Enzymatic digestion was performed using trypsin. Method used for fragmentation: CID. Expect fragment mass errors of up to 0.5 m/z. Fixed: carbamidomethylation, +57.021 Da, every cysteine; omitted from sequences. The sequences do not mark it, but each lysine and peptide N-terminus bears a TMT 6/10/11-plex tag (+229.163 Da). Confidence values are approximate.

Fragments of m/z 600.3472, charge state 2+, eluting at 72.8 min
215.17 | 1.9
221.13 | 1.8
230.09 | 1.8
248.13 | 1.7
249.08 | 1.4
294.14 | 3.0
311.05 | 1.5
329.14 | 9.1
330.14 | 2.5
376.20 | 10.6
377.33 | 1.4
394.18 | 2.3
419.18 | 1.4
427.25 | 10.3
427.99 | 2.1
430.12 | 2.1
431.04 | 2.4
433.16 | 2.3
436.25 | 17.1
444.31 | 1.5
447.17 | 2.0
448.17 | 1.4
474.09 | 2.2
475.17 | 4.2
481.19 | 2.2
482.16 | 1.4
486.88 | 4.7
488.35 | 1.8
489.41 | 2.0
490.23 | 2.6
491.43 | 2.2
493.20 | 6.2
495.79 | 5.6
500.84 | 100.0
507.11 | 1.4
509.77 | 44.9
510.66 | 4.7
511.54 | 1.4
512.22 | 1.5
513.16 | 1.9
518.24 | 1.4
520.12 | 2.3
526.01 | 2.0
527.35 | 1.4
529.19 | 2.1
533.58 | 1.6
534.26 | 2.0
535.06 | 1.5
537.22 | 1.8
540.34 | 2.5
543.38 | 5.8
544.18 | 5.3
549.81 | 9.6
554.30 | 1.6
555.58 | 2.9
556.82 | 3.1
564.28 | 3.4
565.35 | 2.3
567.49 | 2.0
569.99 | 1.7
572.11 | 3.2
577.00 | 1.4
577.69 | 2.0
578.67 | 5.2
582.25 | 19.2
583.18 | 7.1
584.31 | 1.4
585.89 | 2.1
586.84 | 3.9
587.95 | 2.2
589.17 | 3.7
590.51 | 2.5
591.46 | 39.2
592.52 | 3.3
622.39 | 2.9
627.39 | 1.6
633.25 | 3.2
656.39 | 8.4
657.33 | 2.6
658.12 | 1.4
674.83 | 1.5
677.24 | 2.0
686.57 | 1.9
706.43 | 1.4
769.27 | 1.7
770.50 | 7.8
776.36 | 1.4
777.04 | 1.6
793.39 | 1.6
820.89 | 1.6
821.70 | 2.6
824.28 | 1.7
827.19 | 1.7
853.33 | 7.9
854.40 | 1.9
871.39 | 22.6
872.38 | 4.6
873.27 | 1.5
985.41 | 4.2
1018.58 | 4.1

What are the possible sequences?
SLIINTFY (0.99)

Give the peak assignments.
y(2)+ 329.14 | y(3)+ 430.12 | b(3)+ 543.38 | prec-H2O++ 591.46 | b(4)+ 656.39 | b(5)+ 770.50 | b(6)+ 871.39 | b(6)+ isotope 872.38 | b(7)+ 1018.58

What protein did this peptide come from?
Heat shock protein HSP 90-alpha A2 (HSP90AA2P, Q14568), residues 31 to 38 (shared; other genes: 5).

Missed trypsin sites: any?
There are none.